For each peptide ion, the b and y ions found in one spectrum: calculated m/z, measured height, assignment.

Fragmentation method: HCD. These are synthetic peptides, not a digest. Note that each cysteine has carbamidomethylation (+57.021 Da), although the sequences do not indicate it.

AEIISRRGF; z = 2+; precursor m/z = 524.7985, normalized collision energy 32
166.086/7 = y1
201.087/68 = b2
223.108/4 = y2
311.675/5 = y5++
314.171/36 = b3
368.217/4 = y6++
379.209/10 = y3
413.748/19 = b7++
424.759/100 = y7++
442.259/9 = b8++
489.280/6 = y8++
622.342/5 = y5
735.426/7 = y6

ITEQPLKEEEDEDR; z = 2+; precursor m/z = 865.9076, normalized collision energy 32
175.119/18 = y1
215.139/14 = b2
290.146/12 = y2
344.182/4 = b3
419.188/18 = y3
472.240/8 = b4
525.223/8 = y8++
534.215/7 = y4
569.293/2 = b5
581.765/3 = y9++
630.291/33 = y10++
663.258/8 = y5
682.377/2 = b6
694.320/5 = y11++
758.842/11 = y12++
792.301/13 = y6
809.366/24 = y13++
810.472/1 = b7
921.343/31 = y7
939.515/2 = b8
1049.438/23 = y8
1068.557/1 = b9
1162.522/11 = y9
1197.600/2 = b10
1259.575/100 = y10
1312.627/2 = b11
1387.634/4 = y11
1441.669/1 = b12
1516.676/4 = y12
1556.696/3 = b13
1617.724/1 = y13

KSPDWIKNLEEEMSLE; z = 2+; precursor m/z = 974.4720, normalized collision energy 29
148.060/39 = y1
216.134/56 = b2
261.145/77 = y2
348.177/29 = y3
428.214/57 = b4
479.217/28 = y4
485.261/9 = b8++
606.325/8 = b10++
608.260/9 = y5
614.293/48 = b5
670.846/16 = b11++
727.377/100 = b6
735.367/64 = b12++
800.887/65 = b13++
818.382/6 = y13++
844.403/89 = b14++
855.472/35 = b7
866.345/4 = y7
866.909/13 = y14++
900.945/58 = b15++
910.425/5 = y15++
969.515/13 = b8
1082.599/23 = b9
1211.642/23 = b10
1221.567/25 = y10
1334.651/5 = y11
1340.684/12 = b11
1469.727/8 = b12

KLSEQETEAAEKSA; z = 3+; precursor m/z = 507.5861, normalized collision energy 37
177.087/23 = y2
242.186/32 = b2
253.134/8 = y5++
288.653/7 = y6++
293.663/9 = b5++
305.182/88 = y3
329.218/16 = b3
408.709/6 = b7++
434.225/92 = y4
458.261/33 = b4
505.262/84 = y5
576.299/80 = y6
586.320/100 = b5
705.341/26 = y7
715.362/51 = b6
716.352/19 = b13++
806.389/8 = y8
816.410/18 = b7
945.452/16 = b8

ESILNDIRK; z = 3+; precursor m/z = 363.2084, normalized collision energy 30
147.113/9 = y1
208.653/13 = y3++
217.082/3 = b2
266.166/4 = y4++
303.214/14 = y2
323.188/42 = y5++
379.730/91 = y6++
416.298/81 = y3
436.272/10 = y7++
479.788/3 = y8++
531.325/58 = y4
645.368/100 = y5
758.452/39 = y6

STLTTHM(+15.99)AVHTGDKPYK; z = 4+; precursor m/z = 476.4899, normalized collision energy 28
147.113/12 = y1
189.087/29 = b2
310.176/2 = y2
399.529/2 = b11+++
404.714/6 = y7++
407.229/9 = y3
456.879/2 = b13+++
467.231/17 = y12+++
473.243/8 = y8++
500.914/14 = y13+++
531.928/3 = b15+++
534.596/45 = y14+++
548.266/2 = b10++
558.296/7 = y10++
572.291/100 = y15+++
605.973/17 = y16+++
631.814/11 = y11++
650.351/2 = y5
700.343/15 = y12++
707.372/7 = y6
750.867/12 = y13++
801.391/13 = y14++
808.420/9 = y7
945.479/2 = y8

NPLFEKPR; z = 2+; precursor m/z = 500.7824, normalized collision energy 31
175.119/4 = y1
212.103/13 = b2
265.158/1 = y4++
272.172/19 = y2
325.187/20 = b3
338.692/7 = y5++
395.235/13 = y6++
400.267/18 = y3
443.761/56 = y7++
472.255/3 = b4
529.309/33 = y4
601.298/1 = b5
676.378/100 = y5
729.393/1 = b6
789.462/31 = y6
886.515/6 = y7

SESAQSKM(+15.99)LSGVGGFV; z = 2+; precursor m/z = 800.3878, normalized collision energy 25
118.086/5 = y1
217.082/32 = b2
265.155/100 = y2
304.114/22 = b3
322.176/14 = y3
375.151/15 = b4
379.198/67 = y4
478.266/14 = y5
489.732/2 = b9++
503.210/23 = b5
535.287/33 = y6
561.758/25 = b11++
590.242/12 = b6
611.293/34 = b12++
613.316/7 = y12++
622.320/41 = y7
639.803/33 = b13++
648.834/8 = y13++
668.314/89 = b14++
692.350/9 = y14++
718.337/7 = b7
735.404/8 = y8
741.848/46 = b15++
865.372/14 = b8
882.439/6 = y9
978.456/45 = b9
1010.534/16 = y10
1065.488/39 = b10
1097.566/42 = y11
1122.510/26 = b11
1221.578/90 = b12
1225.625/16 = y12
1278.599/20 = b13
1296.662/4 = y13
1335.621/43 = b14
1383.694/7 = y14

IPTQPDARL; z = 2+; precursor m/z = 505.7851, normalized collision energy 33
132.102/7 = y1
211.144/10 = b2
286.164/4 = y5++
288.203/2 = y2
312.192/3 = b3
350.193/2 = y6++
359.240/51 = y3
400.717/2 = y7++
440.238/12 = b8++
440.250/12 = b4
449.243/66 = y8++
474.267/6 = y4
571.320/100 = y5
652.330/4 = b6
699.378/30 = y6
800.426/63 = y7
879.468/2 = b8
897.479/28 = y8

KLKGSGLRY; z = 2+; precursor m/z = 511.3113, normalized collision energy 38
182.081/100 = y1
242.186/12 = b2
338.182/6 = y2
390.722/29 = y7++
451.266/7 = y3
595.320/7 = y5
652.341/92 = y6
780.436/96 = y7
893.520/57 = y8

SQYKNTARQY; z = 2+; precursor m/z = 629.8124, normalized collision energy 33
182.081/2 = y1
216.098/87 = b2
310.140/2 = y2
311.153/1 = b5++
379.161/10 = b3
440.735/15 = y7++
466.241/8 = y3
475.246/6 = b8++
507.256/2 = b4
522.267/30 = y8++
537.278/16 = y4
539.275/7 = b9++
586.296/3 = y9++
621.299/33 = b5
638.326/30 = y5
722.347/2 = b6
752.369/100 = y6
793.384/1 = b7
880.464/55 = y7
949.485/4 = b8
1043.527/60 = y8

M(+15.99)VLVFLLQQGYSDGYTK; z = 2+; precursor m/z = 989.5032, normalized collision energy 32
147.113/4 = y1
247.111/57 = b2
248.160/10 = y2
360.195/100 = b3
411.224/3 = y3
459.264/18 = b4
468.245/24 = y4
583.272/10 = y5
606.332/9 = b5
670.304/19 = y6
719.416/6 = b6
832.500/2 = b7
833.368/8 = y7
890.389/28 = y8
1018.448/13 = y9
1146.506/14 = y10
1259.590/21 = y11
1372.674/17 = y12
1519.743/21 = y13
1618.811/7 = y14
1731.895/3 = y15